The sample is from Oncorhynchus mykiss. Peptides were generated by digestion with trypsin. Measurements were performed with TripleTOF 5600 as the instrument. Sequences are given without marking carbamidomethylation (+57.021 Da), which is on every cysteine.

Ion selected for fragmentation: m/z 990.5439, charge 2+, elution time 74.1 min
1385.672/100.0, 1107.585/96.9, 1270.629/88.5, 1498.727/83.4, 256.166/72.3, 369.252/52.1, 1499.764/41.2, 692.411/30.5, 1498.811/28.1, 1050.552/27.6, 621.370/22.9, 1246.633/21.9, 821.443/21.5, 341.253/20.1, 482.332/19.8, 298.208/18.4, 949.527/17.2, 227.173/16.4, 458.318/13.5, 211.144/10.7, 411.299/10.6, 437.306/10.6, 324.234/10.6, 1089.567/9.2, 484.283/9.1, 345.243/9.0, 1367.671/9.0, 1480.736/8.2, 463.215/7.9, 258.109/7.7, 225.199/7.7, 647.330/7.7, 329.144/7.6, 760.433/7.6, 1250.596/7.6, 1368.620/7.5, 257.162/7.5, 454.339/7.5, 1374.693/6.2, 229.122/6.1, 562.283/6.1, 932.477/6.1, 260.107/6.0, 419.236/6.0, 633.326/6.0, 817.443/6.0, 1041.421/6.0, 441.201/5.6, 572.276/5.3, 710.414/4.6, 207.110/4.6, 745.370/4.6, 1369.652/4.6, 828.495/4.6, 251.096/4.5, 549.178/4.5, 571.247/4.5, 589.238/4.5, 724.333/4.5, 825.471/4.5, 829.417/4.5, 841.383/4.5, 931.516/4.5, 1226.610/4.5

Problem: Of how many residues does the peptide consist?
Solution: Its length is 18 residues.

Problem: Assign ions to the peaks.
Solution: 227.173 -> internal-LL | 256.166 -> b3 | 257.162 -> y2-NH3 | 258.109 -> internal-QE | 329.144 -> internal-QEA | 341.253 -> a4 | 369.252 -> b4 | 411.299 -> internal-ALLL | 454.339 -> a5 | 458.318 -> y4 | 482.332 -> b5 | 621.370 -> y5 | 692.411 -> y6 | 821.443 -> y7 | 931.516 -> y8-H2O | 932.477 -> y8-NH3 | 949.527 -> y8 | 1050.552 -> y9 | 1089.567 -> y10-H2O | 1107.585 -> y10 | 1270.629 -> y11 | 1367.671 -> y12-H2O | 1368.620 -> y12-NH3 | 1385.672 -> y12 | 1480.736 -> y13-H2O | 1498.727 -> y13

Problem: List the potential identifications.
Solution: LAALLLDYGTQEAYLAVR [0.99]

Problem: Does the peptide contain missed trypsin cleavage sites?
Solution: No missed cleavages.

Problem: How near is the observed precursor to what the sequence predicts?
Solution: m/z calculated: 990.5437. Resulting error: +0.2 ppm.